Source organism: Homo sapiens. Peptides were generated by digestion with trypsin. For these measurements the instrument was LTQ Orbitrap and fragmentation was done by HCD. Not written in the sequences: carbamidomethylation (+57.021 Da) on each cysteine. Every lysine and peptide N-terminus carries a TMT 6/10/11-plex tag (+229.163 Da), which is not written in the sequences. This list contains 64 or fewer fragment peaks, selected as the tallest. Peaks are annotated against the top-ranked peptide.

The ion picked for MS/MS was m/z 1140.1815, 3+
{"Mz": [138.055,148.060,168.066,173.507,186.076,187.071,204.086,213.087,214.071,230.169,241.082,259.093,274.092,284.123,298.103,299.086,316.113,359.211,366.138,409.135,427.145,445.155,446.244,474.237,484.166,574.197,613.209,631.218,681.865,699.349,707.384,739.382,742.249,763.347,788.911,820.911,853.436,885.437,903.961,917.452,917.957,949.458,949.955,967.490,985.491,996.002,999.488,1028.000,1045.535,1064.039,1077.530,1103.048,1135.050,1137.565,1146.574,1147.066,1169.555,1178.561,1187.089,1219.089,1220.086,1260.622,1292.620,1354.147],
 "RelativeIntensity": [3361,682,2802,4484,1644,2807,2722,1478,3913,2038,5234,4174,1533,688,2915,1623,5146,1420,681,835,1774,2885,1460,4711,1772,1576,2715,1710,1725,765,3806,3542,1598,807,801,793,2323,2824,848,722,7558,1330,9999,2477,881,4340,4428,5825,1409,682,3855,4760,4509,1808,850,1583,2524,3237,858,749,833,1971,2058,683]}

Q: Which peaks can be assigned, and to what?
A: 148.060 (y1); 187.071 (y2-H2O); 230.169 (intact tag); 241.082 (EE-H2O internal); 259.093 (EE internal); 316.113 (y3-H2O); 359.211 (b1); 445.155 (y4-H2O); 446.244 (a2); 474.237 (b2); 574.197 (y5-H2O); 631.218 (y6-H2O); 681.865 (b8 2+); 699.349 (b5-CH4SO); 739.382 (b9 2+); 763.347 (b5); 820.911 (b10 2+); 885.437 (b11 2+); 949.955 (b12 2+); 999.488 (b13 2+); 1028.000 (b14 2+); 1077.530 (b15 2+); 1135.050 (b16 2+); 1169.555 (b17-H2O 2+); 1178.561 (b17 2+); 1219.089 (b18-H2O 2+); 1292.620 (b19 2+)

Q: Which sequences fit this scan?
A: EDM[Oxidation]AALEKDYEEVGVDSVEGEGEEEGE, confident